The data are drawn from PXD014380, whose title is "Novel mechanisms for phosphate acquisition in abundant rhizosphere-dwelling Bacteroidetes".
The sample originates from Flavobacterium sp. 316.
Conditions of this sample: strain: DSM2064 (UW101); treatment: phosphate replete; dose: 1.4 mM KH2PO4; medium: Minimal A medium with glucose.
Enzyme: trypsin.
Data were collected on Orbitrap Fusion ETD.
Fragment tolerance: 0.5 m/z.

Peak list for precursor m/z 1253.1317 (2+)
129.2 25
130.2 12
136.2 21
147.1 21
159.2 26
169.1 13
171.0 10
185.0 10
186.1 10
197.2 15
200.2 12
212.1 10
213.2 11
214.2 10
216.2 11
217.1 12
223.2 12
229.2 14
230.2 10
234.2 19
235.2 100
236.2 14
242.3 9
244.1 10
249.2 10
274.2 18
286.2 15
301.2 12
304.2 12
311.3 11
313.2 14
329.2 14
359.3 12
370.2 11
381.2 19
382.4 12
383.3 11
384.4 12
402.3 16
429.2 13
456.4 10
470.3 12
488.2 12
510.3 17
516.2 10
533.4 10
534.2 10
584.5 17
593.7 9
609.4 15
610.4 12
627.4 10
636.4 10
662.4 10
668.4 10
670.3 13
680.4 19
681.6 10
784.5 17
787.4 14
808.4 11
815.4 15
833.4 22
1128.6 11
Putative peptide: HPSYANYPVVGVNWIQAVEFSK
Certainty: high, 99%
Mods: none; Formula: C118H169N29O32; Error: +0.0 ppm; Share of listed intensity explained: 40%; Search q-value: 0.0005; Measured neutral mass: 2504.249 Da; Order not fixed by the main ion series: H1-P2, S3-N6, P8-V10, G11-I15
Fragment assignments: y(1) at 147.1, y(2) at 234.2, y(3) at 381.2, y(4) at 510.3, y(5) at 609.4, y(6) at 680.4, y(7) at 808.4, b(2) at 235.2, b(6) at 670.3, b(7) at 833.4, b(10) at 1128.6, y(2)-H2O at 216.2, b(3)-H2O at 304.2, b(7)-H2O at 815.4, b(2)-H2O or y(2)-NH3 at 217.1, immonium Y at 136.2, immonium W at 159.2, y(6) isotope at 681.6